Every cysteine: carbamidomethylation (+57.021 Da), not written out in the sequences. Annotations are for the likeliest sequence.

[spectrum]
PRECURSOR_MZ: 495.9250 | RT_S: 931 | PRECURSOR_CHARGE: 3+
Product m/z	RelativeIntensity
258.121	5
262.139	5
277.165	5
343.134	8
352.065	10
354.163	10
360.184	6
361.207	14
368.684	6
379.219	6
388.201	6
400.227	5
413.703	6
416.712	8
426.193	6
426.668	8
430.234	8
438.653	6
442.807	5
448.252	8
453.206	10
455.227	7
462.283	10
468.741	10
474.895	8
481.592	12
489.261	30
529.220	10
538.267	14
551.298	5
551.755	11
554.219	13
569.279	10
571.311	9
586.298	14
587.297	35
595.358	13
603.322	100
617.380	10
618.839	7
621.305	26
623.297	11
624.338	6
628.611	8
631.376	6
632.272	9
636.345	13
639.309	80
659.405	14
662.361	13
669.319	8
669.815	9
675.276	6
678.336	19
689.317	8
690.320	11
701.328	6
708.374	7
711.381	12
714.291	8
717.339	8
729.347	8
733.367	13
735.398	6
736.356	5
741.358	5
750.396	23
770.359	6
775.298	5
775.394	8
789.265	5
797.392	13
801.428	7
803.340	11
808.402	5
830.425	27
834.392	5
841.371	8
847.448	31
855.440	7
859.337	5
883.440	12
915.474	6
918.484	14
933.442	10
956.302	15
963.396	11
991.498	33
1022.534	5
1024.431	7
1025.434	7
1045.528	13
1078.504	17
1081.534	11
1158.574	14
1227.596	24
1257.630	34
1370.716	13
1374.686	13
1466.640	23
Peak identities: y5 603.322 | y6 750.396 | y7 847.448 | y11 1257.630 | b5 538.267 | b6 639.309 | b7 736.356 | b7++ 368.684 | b8 883.440 | y5-NH3 586.298 | y6-NH3 733.367 | y7-NH3 830.425 | b6-H2O 621.305 | a7 708.374 | a8 855.440
Interpretation: LDTHATPFNSQVR (prob. 65%); else something unlisted (prob. 35%)
Measured neutral mass: 1484.753 Da

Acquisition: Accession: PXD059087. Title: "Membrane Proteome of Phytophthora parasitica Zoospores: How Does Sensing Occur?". The sample derives from Phytophthora nicotianae. The protease used was trypsin. Spectra from timsTOF Pro.